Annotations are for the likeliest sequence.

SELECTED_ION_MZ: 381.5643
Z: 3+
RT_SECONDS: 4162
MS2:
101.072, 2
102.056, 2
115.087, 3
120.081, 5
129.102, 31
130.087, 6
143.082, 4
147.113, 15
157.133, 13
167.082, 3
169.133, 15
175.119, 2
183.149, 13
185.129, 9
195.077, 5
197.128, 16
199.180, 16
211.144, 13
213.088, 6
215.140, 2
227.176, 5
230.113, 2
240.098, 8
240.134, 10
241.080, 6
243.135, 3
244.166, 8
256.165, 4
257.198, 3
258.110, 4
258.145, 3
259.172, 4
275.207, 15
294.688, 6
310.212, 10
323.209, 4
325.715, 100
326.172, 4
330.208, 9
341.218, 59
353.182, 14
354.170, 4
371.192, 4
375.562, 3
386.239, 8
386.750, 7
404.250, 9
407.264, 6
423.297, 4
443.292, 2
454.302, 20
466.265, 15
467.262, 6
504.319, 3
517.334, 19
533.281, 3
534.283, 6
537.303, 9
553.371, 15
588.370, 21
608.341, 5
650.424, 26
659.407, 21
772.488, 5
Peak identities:
- y1, 147.11
- y6, 659.41
- y6++, 330.21
- y7, 772.49
- y7++, 386.75
- b1, 143.08
- b2, 256.17
- b3, 371.19
- y1-H2O, 129.10
- y1-NH3, 130.09
- b3-H2O, 353.18
- b4-H2O, 466.27
- a1, 115.09
- prec-H2O+++, 375.56
Suggested sequence: (+43.01)-VLDIIATINK
Estimated probability: 60%
Next best: IEQELAAIKK, probability 10%

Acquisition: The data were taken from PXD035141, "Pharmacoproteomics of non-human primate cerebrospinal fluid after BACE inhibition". Biological source: Macaca mulatta. Pharmacoproteomics of rhesus macaque cerebrospinal fluid after a single oral dose of the BACE inhibitor MBI-4 or vehicle, to find in vivo BACE1 substrates. CSF was sampled before dosing and at 12 and 24 h after dosing, with three animals per dose level. Sample details: material: cerebrospinal fluid. Proteins were subjected to digestion with trypsin. Precursors were fragmented using HCD; instrument: Q Exactive.